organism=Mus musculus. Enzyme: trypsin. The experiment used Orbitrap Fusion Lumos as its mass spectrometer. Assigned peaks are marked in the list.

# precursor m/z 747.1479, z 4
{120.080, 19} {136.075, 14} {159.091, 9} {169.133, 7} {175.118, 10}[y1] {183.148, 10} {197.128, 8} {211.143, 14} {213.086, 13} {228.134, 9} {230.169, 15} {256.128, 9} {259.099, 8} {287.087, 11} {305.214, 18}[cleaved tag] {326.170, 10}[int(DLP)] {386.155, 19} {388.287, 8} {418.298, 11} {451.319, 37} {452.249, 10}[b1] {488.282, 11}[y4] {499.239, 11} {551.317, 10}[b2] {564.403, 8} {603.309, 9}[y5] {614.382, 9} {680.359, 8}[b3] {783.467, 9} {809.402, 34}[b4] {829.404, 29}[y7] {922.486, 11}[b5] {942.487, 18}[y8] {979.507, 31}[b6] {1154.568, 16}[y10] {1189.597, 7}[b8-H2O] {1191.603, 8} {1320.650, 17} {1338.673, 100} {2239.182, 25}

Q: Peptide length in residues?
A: It contains 24 residues.

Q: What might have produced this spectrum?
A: [+304.2071]-M[+15.9949]VEEIGVELAVLDLPDLPEDELAR 99%